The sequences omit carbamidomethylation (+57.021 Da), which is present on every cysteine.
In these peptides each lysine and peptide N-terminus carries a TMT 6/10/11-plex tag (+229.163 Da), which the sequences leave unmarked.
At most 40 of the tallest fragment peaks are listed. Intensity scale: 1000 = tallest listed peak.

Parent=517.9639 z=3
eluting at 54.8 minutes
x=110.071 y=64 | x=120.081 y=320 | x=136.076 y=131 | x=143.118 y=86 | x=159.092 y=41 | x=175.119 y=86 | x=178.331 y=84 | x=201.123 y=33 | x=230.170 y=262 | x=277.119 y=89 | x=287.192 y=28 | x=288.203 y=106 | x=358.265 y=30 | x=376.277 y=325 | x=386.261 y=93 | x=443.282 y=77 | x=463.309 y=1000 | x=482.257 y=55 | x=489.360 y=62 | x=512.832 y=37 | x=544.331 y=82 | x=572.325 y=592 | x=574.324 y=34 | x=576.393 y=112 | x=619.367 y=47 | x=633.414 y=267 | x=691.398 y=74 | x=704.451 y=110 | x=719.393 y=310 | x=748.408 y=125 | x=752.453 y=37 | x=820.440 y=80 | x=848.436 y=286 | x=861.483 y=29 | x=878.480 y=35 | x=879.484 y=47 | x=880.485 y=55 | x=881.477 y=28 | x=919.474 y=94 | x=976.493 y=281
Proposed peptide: GVGEFEAGISK [almost certain, 99%]
PTMs: only the fixed ones
Precursor mass error: -0.7 ppm
Matched intensity: 79%
Backbone bonds with an ion: 10 of 10
Precursor neutral mass: 1550.870 Da
Order taken from the database: none
Identified fragments: imm(F) 120.081, IS internal 201.123, intact tag 230.170, EF internal 277.119, b1 287.192, a2 358.265, y1 376.277, b2 386.261, b3 443.282, y2 463.309, a4 544.331, b4 572.325, y3 576.393, y4 633.414, a5 691.398, y5 704.451, b5 719.393, a6 820.440, b6 848.436, b7 919.474, b8 976.493

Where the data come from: The sample is from Homo sapiens. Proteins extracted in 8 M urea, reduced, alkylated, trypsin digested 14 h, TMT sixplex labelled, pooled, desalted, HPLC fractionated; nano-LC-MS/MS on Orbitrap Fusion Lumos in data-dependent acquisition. Experimental condition: material: cultured cells. Protease used: trypsin. The mass spectrometer used was Orbitrap Fusion Lumos, with HCD as the fragmentation method.